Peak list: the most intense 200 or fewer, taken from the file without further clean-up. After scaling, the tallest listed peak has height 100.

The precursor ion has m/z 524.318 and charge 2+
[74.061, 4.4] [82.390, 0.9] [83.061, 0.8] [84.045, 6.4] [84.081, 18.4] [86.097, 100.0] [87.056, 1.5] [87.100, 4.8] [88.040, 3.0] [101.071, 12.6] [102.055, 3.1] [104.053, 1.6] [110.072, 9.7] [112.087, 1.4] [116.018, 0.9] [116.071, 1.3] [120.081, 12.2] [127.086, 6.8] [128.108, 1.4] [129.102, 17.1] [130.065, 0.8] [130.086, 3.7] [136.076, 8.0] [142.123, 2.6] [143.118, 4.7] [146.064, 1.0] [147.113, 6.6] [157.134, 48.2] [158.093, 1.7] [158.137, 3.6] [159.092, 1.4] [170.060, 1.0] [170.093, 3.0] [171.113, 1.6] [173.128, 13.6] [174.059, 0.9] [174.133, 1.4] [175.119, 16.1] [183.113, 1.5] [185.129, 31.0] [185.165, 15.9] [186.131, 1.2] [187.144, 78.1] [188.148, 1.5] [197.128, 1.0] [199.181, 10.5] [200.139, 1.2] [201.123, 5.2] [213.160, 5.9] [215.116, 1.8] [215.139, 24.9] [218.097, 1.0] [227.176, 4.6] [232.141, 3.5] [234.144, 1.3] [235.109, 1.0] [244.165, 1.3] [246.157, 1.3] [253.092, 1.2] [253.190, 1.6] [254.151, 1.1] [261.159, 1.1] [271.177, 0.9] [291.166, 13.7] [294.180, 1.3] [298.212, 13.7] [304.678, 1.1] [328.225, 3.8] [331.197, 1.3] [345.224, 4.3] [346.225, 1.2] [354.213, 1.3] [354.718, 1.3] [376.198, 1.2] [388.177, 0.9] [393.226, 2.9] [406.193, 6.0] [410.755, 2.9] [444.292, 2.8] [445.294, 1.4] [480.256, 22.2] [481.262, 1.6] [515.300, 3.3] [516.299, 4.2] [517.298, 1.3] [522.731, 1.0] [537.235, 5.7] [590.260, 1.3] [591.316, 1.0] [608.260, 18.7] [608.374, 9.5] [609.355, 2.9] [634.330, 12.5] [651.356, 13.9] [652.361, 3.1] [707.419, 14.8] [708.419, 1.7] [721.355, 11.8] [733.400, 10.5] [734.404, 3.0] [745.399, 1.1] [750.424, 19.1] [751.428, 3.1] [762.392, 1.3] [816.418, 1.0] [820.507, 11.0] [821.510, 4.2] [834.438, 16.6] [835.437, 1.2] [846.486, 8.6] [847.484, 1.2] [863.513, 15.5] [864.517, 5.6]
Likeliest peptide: AIIVK(carb)SFAR, 0.90
PTMs: carbamylation on K5 | Theoretical neutral mass: 1046.6237 Da | Explained intensity: 48% | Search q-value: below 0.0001 | Measured neutral mass: 1046.621 Da | Order not fixed by the main ion series: A1-I2
Peaks accounted for: {"86.10": "imm. L/I", "87.10": "imm. L/I M+1", "112.09": "imm. R-NH3", "120.08": "imm. F", "157.13": "a2", "158.09": "y1-NH3", "158.14": "a2 M+1", "175.12": "y1", "185.13": "b2", "185.17": "int(IV-CO)", "186.13": "b2 M+1", "199.18": "int(II-CO)", "213.16": "int(IV)", "227.18": "int(II)", "235.11": "int(SF)", "246.16": "y2", "271.18": "int(VK(carb))", "298.21": "b3", "376.20": "y3-NH3", "393.23": "y3", "480.26": "y4", "481.26": "y4 M+1", "634.33": "y5-NH3", "651.36": "y5", "652.36": "y5 M+1", "733.40": "y6-NH3", "734.40": "y6-NH3 M+1", "750.42": "y6", "751.43": "y6 M+1", "846.49": "y7-NH3", "847.48": "y7-NH3 M+1", "863.51": "y7", "864.52": "y7 M+1"}

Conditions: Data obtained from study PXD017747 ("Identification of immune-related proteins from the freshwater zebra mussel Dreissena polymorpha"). The sample analysed here came from Dreissena polymorpha. Protein cleavage by trypsin. Acquisition instrument: Q Exactive HF.